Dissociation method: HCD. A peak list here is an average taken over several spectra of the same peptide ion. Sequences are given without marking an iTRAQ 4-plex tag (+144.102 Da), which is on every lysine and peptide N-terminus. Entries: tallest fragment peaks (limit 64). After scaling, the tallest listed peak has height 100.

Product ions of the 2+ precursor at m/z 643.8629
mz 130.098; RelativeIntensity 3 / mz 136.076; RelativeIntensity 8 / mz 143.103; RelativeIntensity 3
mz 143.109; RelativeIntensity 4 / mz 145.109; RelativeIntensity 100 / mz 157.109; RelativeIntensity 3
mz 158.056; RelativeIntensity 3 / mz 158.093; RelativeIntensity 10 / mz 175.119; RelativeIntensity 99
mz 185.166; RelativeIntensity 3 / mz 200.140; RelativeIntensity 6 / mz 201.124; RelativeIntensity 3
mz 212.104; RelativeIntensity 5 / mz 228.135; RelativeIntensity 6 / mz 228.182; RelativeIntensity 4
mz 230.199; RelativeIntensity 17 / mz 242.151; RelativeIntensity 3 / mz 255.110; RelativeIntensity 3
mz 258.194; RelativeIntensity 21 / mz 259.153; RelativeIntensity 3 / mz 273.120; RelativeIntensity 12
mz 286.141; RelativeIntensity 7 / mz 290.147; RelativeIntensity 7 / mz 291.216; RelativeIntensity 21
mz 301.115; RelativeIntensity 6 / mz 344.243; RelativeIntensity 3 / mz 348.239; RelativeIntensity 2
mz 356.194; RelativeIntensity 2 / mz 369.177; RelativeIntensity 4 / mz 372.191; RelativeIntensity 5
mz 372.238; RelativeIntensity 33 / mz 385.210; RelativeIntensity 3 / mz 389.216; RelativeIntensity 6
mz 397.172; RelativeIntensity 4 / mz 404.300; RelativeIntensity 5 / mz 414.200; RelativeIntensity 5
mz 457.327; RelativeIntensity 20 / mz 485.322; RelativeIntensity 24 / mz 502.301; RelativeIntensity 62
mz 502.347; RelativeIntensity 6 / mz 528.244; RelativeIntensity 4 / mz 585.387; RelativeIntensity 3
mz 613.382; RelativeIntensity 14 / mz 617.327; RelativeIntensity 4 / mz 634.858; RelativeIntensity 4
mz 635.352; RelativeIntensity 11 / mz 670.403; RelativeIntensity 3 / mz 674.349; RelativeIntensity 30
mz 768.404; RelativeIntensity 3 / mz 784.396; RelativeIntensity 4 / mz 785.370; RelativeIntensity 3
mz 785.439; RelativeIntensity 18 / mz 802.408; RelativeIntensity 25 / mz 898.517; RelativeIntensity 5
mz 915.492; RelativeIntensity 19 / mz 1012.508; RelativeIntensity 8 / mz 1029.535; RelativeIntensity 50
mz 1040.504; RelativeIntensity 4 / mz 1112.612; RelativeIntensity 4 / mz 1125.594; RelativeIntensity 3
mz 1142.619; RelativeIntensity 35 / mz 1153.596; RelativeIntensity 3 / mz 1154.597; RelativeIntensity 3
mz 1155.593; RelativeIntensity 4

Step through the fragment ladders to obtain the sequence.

For precursor m/z 643.8629 and charge 2+: neutral mass 1285.711 Da.

Reading the y ions from the C-terminus, with water plus a proton (19.018) as the start:
y1 175.119: +156.101 = R
y2 290.147: +115.028 = D
y3 389.216: +99.069 = V
y4 502.301: +113.085 = L/I
y5 617.327: +115.026 = D
y6 674.349: +57.022 = G
y7 802.408: +128.059 = Q
y8 915.492: +113.084 = L/I
y9 1029.535: +114.043 = N
Interval from the last y ion to the full peptide (MH+): 257.18 = L/I with the terminal +144.10

Start at 1.007 (a proton) and follow the b series from the N-terminus:
b1 258.194: +257.187 = L/I with the terminal +144.10
b2 372.238: +114.044 = N
b3 485.322: +113.084 = L/I
b4 613.382: +128.060 = Q
b5 670.403: +57.021 = G
b7 898.517: +228.114 = a gap that could be D + L/I, or E + V
b9 1112.612: +214.095 = a gap that could be D + V
From the end of the b ladder to the whole peptide (MH+, less water): 156.10 = R

The peptide comes out as INLQGDIVDR, calculated mass 1285.711 Da. The steps do not tell L from I, so the letters chosen there are not shown by the ladders.

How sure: 99%
Ion assignments:
- tag ion, 145.109
- y1, 175.119
- y4, 502.301
- y9, 1029.535
- b2, 372.238
- y6, 674.349
- y7, 802.408
- b3, 485.322
- b1, 258.194
- a3, 457.327
- y8, 915.492
- a1, 230.199
- b4, 613.382
- y2-NH3, 273.120
- precursor-NH3 2+, 635.352
- y1-NH3, 158.093
- y9-NH3, 1012.508
- internal GDI, 286.141
- y2, 290.147
- y3, 389.216
- internal NL-CO, 200.140
- internal NL, 228.135
- internal QGD, 301.115
- y3-NH3, 372.191
- b7, 898.517
- internal LQGD, 414.200
- y5, 617.327
- precursor-H2O 2+, 634.858
- y7-H2O, 784.396
- b9, 1112.612
- a4, 585.387
- internal GDIV, 385.210
- a2, 344.243
- b6-NH3, 768.404
- y1-H2O, 157.109
- internal LQ, 242.151
- b5, 670.403
- internal NLQ, 356.194